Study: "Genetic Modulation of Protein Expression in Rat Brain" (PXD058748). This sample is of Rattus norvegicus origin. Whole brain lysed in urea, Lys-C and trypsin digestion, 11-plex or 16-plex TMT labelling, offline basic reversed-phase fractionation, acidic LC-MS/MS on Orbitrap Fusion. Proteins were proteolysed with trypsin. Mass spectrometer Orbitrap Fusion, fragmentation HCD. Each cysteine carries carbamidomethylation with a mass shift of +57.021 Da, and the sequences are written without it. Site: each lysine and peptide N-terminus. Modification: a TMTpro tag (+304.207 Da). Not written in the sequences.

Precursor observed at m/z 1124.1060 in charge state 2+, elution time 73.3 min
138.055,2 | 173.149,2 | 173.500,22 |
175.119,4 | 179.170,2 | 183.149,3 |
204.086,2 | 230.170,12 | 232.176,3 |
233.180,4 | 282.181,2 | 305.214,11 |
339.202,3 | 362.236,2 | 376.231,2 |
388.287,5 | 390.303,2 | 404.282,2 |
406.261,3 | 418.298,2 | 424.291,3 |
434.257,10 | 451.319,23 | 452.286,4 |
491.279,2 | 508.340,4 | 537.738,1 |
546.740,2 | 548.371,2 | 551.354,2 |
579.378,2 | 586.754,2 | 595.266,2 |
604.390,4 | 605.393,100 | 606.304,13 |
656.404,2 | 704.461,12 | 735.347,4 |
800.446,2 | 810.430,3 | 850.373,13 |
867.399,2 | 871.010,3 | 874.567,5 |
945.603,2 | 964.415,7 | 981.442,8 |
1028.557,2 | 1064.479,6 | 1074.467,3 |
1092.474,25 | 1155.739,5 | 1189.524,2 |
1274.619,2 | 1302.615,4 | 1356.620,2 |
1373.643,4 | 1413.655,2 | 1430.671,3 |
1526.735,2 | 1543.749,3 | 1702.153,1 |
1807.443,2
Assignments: [(451.319, "y1"), (508.340, "y2"), (605.393, "y3"), (704.461, "y4"), (874.567, "y6"), (945.603, "y7"), (1155.739, "y9"), (434.257, "b1"), (491.279, "b2"), (606.304, "b3"), (735.347, "b4"), (850.373, "b5"), (964.415, "b6"), (1092.474, "b7"), (1189.524, "b8"), (1302.615, "b9"), (1373.643, "b10"), (1430.671, "b11"), (1543.749, "b12"), (1074.467, "b7-H2O"), (1356.620, "b10-NH3"), (1413.655, "b11-NH3"), (1526.735, "b12-NH3"), (406.261, "a1"), (1064.479, "a7"), (1274.619, "a9"), (282.181, "internal-PLA"), (339.202, "internal-QPL"), (452.286, "internal-PLAGL"), (551.354, "internal-PLAGLV"), (305.214, "whole tag")]
Interpretation: EGDEDNQPLAGLVPGK
Est. probability: 99%
Modifications: only the fixed ones | Elemental formula: C85[13C]14H161N21[15N]4O33 | Calculated monoisotopic mass: 2246.2040 Da | Neutral mass: 2246.197 Da | Stretches of unproven order: none